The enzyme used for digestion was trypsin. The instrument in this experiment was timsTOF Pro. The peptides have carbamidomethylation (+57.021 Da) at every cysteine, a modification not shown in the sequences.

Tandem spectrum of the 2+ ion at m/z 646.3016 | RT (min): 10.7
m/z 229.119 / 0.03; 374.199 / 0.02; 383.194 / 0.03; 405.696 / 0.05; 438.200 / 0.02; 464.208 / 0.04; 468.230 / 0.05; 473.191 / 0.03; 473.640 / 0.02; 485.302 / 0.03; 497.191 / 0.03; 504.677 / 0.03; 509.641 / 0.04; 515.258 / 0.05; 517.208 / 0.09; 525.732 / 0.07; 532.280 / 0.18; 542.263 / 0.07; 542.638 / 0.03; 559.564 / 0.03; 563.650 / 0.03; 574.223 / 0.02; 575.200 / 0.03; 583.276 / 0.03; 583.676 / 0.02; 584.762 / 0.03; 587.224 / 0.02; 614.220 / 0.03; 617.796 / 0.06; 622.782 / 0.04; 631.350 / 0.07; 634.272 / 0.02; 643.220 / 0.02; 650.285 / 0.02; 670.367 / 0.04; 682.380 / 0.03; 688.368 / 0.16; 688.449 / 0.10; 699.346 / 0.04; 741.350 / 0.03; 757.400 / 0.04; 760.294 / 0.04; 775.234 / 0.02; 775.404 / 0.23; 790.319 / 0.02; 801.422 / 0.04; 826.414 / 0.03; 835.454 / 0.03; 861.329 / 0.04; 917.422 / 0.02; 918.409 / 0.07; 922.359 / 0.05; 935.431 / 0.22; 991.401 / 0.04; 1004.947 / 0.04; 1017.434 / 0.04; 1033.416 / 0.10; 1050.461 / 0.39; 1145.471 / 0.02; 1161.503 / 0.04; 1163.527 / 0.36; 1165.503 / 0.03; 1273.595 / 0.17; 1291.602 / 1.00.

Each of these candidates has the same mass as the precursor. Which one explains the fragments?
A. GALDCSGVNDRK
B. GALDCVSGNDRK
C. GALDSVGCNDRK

A. In terms of matched b and y ions, the counts are 11 for A, 9 for B and 7 for C.

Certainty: 99%
Explained peaks: {"internal-LD": 229.12, "y8²⁺": 468.23, "y4-NH3": 515.26, "b5": 517.21, "y9²⁺": 525.73, "y4": 532.28, "y11²⁺": 617.80, "y5": 631.35, "y6-H2O": 670.37, "y6": 688.37, "y7-H2O": 757.40, "y7": 775.40, "y8-H2O": 917.42, "y8-NH3": 918.41, "y8": 935.43, "y9": 1050.46, "y10": 1163.53, "prec": 1291.60}